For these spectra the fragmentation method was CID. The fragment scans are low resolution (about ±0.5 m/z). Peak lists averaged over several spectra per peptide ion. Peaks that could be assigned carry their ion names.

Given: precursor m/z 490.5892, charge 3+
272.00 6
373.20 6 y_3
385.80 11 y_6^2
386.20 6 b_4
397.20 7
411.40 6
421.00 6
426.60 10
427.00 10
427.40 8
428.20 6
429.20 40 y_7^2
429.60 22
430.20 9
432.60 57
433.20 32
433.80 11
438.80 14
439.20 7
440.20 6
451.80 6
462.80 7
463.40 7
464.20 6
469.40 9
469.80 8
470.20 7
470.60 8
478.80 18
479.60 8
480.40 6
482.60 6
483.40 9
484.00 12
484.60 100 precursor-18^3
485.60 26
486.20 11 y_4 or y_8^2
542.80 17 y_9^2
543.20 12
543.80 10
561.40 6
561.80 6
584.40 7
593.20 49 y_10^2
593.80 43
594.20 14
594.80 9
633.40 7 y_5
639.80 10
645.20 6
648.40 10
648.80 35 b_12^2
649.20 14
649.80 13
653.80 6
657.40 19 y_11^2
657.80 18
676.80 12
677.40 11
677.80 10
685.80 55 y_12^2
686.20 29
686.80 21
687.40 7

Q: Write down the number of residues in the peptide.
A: 13 amino acid residues.

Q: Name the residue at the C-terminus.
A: R (arginine).

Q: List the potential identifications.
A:
* VGQTNISHM(+15.99)LTPR 99%